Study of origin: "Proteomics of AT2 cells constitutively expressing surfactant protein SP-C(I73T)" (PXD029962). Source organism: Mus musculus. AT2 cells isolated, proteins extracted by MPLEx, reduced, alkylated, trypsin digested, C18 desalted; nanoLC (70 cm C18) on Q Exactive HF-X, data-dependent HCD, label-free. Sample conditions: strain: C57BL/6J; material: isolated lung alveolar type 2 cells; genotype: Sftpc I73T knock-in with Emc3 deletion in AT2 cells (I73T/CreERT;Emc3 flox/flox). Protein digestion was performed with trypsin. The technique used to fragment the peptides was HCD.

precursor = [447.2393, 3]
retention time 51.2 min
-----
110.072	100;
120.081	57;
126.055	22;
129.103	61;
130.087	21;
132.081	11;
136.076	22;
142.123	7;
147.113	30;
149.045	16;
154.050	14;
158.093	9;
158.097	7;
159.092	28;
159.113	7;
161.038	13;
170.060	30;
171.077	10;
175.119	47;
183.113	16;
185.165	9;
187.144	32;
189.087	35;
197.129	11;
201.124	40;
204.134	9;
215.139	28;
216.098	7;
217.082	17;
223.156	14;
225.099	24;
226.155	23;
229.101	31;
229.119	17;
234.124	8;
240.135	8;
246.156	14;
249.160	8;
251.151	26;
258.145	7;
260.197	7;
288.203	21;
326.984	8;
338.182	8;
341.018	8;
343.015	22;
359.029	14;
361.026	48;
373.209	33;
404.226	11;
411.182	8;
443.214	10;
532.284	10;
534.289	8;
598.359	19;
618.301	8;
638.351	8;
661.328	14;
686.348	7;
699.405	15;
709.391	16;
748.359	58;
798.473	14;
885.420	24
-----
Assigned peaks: 175.119: y1; 246.156: y2; 404.226: y4; 532.284: y5; 661.328: y6; 748.359: y7; 885.420: y8; 443.214: y8++; 229.119: b2; 158.093: y1-NH3; 201.124: a2; 338.182: int. LHS; 110.072: Imm-H
Peptide matches: {"LDLLHSEQSAAR": "99%"}
Theoretical neutral mass: 1338.6892 Da
Precursor mass error: +5.1 ppm
Matched intensity: 28%
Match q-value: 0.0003
Source protein: Golgin subfamily A member 4 (Golga4, Q91VW5)
Species: Mus musculus
Precursor neutral mass: 1338.696 Da
Probable co-eluting peptide: SEITLVTPKPEK (3+, m/z 447.93): 147.113: y1; 217.082: b2; 373.209: y3; 598.359: y5; 699.405: y6; 798.473: y7